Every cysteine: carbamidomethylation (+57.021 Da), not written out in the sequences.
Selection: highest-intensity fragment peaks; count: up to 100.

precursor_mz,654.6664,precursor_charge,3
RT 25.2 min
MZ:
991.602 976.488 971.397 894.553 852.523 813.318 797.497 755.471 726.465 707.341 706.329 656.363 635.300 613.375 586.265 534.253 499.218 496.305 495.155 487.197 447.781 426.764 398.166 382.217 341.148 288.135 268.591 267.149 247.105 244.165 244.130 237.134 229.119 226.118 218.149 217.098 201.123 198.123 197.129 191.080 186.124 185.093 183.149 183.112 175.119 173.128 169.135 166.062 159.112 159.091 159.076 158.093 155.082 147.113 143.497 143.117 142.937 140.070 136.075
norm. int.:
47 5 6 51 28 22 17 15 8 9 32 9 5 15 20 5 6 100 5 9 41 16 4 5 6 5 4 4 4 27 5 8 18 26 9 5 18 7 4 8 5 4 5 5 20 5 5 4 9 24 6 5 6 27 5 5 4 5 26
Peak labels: y9 2+ at 496.305, y8 at 894.553, y9 at 991.602, y8 2+ at 447.781, y1 at 147.113, y2 at 244.165, int PQ at 226.118, W immonium at 159.091, y7 at 797.497, y5 at 613.375, y6 at 726.465, int PQ-CO at 198.123, b5 at 499.218, b9 at 971.397, b2 at 159.076, int GP at 155.082, int VP-CO at 169.135, int VP at 197.129, int GPQN[Deamidated] at 398.166
Peptide call: TGPQN[Deamidated]GWNDPPALNRVPK - 90% / TGPQ[Deamidated]NGWNDPPALNRVPK - 5%
Positional isomers that this scan does not fully resolve.
PTMs: deamidation on N5
Formula: C86H132N26O27
Error: +0.9 ppm
Matched intensity: 53%
Backbone bonds with an ion: 9 of 17
Protein's organism: Homo sapiens
Measured neutral mass: 1960.977 Da
Stretches of unproven order: T1-G2, P3-N5, G6-D9, N14-V16

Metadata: The sample was obtained from Homo sapiens. Experimental condition: material: lung tissue; clinical group: lung squamous cell carcinoma tumor; method: label-free LC-MS/MS, Q Exactive, basic reversed-phase fractionation; fraction: bRPLC fraction 02. The digestion used trypsin. Fragmentation was done with HCD.